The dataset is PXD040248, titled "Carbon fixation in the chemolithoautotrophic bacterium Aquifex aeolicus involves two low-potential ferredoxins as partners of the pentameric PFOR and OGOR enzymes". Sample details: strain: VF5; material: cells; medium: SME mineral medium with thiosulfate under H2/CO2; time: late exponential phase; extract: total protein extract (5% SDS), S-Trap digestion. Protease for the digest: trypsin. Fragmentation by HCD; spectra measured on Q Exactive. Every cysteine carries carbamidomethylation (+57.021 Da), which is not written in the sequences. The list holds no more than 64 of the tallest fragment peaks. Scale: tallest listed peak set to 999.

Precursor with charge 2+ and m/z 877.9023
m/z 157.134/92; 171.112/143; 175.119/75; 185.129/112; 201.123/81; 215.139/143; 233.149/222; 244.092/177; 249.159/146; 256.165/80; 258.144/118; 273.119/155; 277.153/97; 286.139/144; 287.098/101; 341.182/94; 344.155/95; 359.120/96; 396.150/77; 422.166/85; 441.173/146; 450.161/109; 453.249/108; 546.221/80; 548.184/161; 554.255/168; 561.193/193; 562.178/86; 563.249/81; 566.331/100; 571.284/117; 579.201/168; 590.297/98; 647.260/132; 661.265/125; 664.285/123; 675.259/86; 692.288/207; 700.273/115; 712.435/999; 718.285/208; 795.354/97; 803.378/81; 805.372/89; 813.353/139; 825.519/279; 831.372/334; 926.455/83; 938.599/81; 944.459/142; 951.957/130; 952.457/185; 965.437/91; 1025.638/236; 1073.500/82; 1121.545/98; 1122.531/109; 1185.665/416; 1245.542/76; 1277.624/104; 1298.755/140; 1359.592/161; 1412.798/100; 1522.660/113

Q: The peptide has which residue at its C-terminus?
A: T, threonine.

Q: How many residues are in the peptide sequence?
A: The peptide is 16 residues long.

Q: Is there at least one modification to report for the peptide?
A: Nope.

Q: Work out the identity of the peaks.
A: 233.149 y2+, 171.112 b2+, 258.144 b3+, 718.285 b7+, 831.372 b8+, 944.459 b9+, 1073.500 b10+, 1245.542 b12+, 1359.592 b13+, 1522.660 b14+, 215.139 y2-H2O+, 664.285 y6-H2O+, 341.182 b4-H2O+, 700.273 b7-H2O+, 813.353 b8-H2O+, 926.455 b9-H2O+, 803.378 a8+, 287.098 int(GDN), 450.161 int(GDNY)

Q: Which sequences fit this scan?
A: GISTDEDIIEGDNYLT, 0.99
Likely co-fragmented peptide: TGNANLCSIIPNLQLK (2+), giving 273.119 b3+, 344.155 b4+, 571.284 b6+, 712.435 y6+, 825.519 y7+, 938.599 y8+, 1025.638 y9+, 1185.665 y10+, 1298.755 y11+, 1412.798 y12+